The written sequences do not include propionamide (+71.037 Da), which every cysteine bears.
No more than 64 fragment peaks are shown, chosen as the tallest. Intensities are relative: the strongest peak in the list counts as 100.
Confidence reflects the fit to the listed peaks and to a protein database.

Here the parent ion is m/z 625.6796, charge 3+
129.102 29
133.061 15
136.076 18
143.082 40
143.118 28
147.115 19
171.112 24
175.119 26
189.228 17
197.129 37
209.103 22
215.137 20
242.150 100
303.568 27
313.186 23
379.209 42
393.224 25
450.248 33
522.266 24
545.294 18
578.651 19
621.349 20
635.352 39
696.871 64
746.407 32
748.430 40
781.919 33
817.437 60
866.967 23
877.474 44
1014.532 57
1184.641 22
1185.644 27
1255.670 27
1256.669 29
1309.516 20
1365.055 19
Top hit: AAVAAVHAAVHELLEFAR
P(correct): 99%
Calculated mass: 1874.0163 Da
Cleavages seen: 14 of 17
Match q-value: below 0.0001
Source protein: Breast cancer anti-estrogen resistance protein 1 (BCAR1, Q29RQ6)
Protein positions: 522-539
Organism: Bos taurus
Order not shown by the fragments: A9-V10, F16-A17
Assigned peaks: 143.08 (b2) | 143.12 (AV-CO internal) | 171.11 (AV internal) | 175.12 (y1) | 209.10 (HA internal) | 242.15 (b3) | 313.19 (b4) | 379.21 (AAVH internal) | 393.22 (y3) | 522.27 (y4) | 545.29 (y15(3+)) | 635.35 (y5) | 696.87 (y12(2+)) | 746.41 (y13(2+)) | 748.43 (y6) | 781.92 (y14(2+)) | 817.44 (y15(2+)) | 866.97 (y16(2+)) | 877.47 (y7) | 1014.53 (y8) | 1184.64 (y10) | 1185.64 (y10 M+1) | 1255.67 (y11) | 1256.67 (y11 M+1)

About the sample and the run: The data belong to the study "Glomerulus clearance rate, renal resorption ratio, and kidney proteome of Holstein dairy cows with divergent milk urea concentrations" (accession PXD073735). Sample species: Bos taurus. Sample details: strain: German Holstein; material: kidney cortex and medulla; medium: total mixed ration, 15% crude protein. Proteolytic enzyme: trypsin. For these measurements the instrument was Q Exactive HF.